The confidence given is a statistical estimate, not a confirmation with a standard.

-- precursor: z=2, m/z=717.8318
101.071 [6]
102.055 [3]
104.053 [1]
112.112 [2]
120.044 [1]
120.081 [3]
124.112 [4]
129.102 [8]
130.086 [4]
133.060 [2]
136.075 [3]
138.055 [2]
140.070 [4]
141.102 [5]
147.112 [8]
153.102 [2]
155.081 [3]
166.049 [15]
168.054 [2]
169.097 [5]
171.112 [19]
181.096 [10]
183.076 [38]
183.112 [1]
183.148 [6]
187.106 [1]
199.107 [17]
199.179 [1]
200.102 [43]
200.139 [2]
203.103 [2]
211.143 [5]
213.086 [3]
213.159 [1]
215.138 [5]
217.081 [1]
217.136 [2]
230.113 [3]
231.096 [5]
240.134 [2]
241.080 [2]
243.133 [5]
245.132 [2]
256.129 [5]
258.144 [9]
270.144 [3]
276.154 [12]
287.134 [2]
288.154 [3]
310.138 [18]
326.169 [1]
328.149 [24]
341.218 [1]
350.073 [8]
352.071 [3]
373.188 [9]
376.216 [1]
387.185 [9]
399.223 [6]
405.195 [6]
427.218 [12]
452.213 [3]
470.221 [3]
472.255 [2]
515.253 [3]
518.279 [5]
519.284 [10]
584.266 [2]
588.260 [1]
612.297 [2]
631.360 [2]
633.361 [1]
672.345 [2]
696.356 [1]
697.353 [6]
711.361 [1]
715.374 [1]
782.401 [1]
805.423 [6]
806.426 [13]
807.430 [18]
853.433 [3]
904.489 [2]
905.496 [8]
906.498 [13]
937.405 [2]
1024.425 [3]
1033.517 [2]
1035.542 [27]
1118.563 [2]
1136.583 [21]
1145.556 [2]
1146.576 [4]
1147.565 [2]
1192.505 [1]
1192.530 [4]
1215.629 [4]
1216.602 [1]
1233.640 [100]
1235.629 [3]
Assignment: IEPASWEDMTQK, 90%
Formula: C62H95N15O22S
Calculated mass: 1433.6497 Da
Precursor mass error: -0.4 ppm
Cleavages seen: 5 of 11
Fragment annotation: 101.07 (imm(Q)), 102.06 (imm(E)), 104.05 (imm(M)), 129.10 (y1-H2O), 130.09 (y1-NH3), 147.11 (y1), 215.14 (a2), 243.13 (b2), 258.14 (y2-NH3), 376.22 (y3), 588.26 (y10-NH3(2+)), 937.41 (y7), 1024.43 (y8), 1192.53 (y10)

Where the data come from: The peptides result from digestion with trypsin. MS/MS acquired on Q Exactive. Fragment m/z values are singly charged equivalents where a charge could be assigned, and as recorded otherwise.